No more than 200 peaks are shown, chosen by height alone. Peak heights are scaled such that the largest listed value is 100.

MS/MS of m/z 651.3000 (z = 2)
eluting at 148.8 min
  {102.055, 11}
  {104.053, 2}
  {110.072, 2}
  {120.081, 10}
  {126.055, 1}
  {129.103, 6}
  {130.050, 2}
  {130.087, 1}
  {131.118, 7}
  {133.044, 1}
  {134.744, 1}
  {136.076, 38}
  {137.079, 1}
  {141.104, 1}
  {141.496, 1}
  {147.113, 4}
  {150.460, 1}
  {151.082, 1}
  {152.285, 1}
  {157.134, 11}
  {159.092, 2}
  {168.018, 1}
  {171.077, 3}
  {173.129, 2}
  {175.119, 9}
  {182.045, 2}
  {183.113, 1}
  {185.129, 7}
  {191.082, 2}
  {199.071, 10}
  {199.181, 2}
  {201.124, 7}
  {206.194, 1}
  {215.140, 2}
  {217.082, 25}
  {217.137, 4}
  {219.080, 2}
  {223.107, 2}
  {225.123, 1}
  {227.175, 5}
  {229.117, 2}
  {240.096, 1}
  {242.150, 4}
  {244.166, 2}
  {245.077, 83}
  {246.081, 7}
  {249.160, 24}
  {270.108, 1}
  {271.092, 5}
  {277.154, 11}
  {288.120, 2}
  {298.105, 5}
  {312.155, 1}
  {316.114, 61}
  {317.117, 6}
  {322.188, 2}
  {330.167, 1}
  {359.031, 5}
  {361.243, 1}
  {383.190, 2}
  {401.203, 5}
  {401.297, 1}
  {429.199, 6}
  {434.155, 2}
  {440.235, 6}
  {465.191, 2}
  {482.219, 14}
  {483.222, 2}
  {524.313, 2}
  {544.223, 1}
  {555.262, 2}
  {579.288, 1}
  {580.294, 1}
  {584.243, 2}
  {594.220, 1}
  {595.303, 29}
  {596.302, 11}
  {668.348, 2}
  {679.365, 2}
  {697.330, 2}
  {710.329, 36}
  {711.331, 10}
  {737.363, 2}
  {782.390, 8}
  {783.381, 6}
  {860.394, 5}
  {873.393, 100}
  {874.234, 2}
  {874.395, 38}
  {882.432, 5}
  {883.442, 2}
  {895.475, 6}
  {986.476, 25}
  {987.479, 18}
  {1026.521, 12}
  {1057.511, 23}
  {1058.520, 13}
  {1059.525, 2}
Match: N(deam)EALYDIC(cam)FR, 90%
Mods: deamidation on N1 and carbamidomethylation on C8
Error: +7.4 ppm
Share of listed intensity explained: 79%
Order not fixed by the main ion series: N1-E2
Interpreted peaks:
873.393	y(6)
245.077	b(2)
316.114	b(3)
874.395	y(6) isotope
136.076	imm(Y)
710.329	y(5)
595.303	y(4)
217.082	a(2)
986.476	y(7)
249.160	LY-CO internal
1057.511	y(8)
987.479	y(7) isotope
482.219	y(3)
1058.520	y(8) isotope
277.154	LY internal
102.055	imm(E)
157.134	AL-CO internal
596.302	y(4) isotope
120.081	imm(F)
711.331	y(5) isotope
175.119	y(1)
246.081	b(2) isotope
185.129	AL internal
201.124	DI-CO internal
429.199	b(4)
317.117	b(3) isotope
298.105	b(3)-H2O
401.203	a(4)
465.191	y(3)-NH3
322.188	y(2)
229.117	DI internal
288.120	a(3)
483.222	y(3) isotope
1059.525	y(8) 2nd isotope
133.044	imm(C(cam))
137.079	imm(Y) isotope

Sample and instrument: Organism of origin: Homo sapiens. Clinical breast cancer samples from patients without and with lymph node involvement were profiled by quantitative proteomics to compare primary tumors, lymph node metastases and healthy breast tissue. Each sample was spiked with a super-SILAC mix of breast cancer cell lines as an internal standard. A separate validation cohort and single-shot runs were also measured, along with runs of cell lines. Sample conditions: strain: MCF7; material: cell line. Precursor fragmentation: HCD.